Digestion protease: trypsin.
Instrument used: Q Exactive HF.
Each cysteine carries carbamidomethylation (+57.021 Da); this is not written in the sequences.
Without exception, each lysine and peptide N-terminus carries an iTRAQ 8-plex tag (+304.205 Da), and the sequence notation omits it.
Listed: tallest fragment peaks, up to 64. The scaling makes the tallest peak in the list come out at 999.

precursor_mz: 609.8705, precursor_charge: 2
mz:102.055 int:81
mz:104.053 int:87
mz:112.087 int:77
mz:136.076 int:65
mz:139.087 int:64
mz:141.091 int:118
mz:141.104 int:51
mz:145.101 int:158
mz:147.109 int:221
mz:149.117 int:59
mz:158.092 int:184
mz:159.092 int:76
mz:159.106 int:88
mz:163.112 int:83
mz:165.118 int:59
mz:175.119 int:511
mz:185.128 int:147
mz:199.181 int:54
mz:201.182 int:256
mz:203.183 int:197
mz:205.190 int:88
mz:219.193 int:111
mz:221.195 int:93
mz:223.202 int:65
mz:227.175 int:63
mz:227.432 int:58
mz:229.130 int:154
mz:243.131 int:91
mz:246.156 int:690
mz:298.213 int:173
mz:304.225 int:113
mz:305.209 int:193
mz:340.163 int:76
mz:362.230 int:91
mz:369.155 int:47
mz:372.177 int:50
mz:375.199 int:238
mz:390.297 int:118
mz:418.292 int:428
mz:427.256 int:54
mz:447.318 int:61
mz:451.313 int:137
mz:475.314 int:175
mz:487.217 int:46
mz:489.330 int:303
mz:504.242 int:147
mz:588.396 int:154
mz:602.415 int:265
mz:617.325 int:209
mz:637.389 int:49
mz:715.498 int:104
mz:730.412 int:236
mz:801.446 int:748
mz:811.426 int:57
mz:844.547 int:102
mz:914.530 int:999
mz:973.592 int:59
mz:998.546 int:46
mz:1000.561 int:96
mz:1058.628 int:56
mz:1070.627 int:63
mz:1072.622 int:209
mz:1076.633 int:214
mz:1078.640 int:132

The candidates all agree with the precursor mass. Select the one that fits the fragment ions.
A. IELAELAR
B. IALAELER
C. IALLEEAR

C; IALLEEAR.

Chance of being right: 0.99
Explained peaks:
Imm-E	102.055
Imm-R-NH3	112.087
y1-NH3+	158.092
y1+	175.119
internal-AL	185.128
internal-LL-CO	199.181
internal-LL	227.175
y2-NH3+	229.130
y2+	246.156
internal-ALL	298.213
internal-LEE	372.177
y3+	375.199
a1+	390.297
b1+	418.292
internal-ALLE	427.256
y4-NH3+	487.217
b2+	489.330
y4+	504.242
b3+	602.415
y5+	617.325
b4+	715.498
y6+	730.412
y7+	801.446
b5+	844.547
b6+	973.592